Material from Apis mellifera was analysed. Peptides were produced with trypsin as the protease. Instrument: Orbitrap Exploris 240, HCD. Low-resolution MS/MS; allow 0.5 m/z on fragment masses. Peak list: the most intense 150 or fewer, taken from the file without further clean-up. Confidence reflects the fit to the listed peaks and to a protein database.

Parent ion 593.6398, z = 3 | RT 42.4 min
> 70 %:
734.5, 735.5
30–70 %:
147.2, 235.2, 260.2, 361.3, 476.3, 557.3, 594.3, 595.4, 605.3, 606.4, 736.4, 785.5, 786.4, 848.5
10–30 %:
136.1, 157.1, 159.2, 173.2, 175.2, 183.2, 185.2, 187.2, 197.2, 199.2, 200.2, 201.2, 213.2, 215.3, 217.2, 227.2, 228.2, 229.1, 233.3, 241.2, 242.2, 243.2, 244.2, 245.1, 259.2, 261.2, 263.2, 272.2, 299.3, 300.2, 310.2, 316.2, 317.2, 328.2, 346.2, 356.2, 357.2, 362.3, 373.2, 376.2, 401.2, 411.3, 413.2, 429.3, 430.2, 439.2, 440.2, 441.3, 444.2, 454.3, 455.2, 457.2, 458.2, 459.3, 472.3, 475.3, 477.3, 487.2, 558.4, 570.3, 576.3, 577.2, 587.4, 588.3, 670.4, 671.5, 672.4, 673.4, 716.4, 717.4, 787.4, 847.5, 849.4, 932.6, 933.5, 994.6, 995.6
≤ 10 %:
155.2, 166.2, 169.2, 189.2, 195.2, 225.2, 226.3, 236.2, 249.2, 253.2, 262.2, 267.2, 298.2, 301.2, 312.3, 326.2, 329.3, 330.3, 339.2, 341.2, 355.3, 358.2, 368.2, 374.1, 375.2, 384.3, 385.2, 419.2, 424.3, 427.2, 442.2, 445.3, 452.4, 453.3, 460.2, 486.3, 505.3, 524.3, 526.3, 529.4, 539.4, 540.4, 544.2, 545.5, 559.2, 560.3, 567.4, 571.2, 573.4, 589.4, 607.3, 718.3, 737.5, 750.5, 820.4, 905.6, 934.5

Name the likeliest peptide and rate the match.
LKDEALDFLEEDTIK
Probability correct: 0.99

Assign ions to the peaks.
m/z 147.2: y1 +K
m/z 260.2: y2 +I
m/z 361.3: y3 +T
m/z 476.3: y4 +D
m/z 605.3: y5 +E
m/z 734.5: y6 +E
m/z 847.5: y7 +L
m/z 424.3: y7++
m/z 994.6: y8 +F
m/z 242.2: b2 +LK
m/z 357.2: b3 +D
m/z 486.3: b4 +E
m/z 557.3: b5 +A
m/z 670.4: b6 +L
m/z 785.5: b7 +D
m/z 932.6: b8 +F
m/z 716.4: y6-H2O
m/z 225.2: b2-NH3
m/z 339.2: b3-H2O
m/z 384.3: b7-H2O++

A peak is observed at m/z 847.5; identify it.
m/z 847.5 corresponds to y7, i.e. the last 7 residues (LEEDTIK), charge 1+.

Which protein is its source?
Heat shock protein 83 (412150, A0A7M7R608), residues 250 to 264.

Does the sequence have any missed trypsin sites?
1, namely after K2.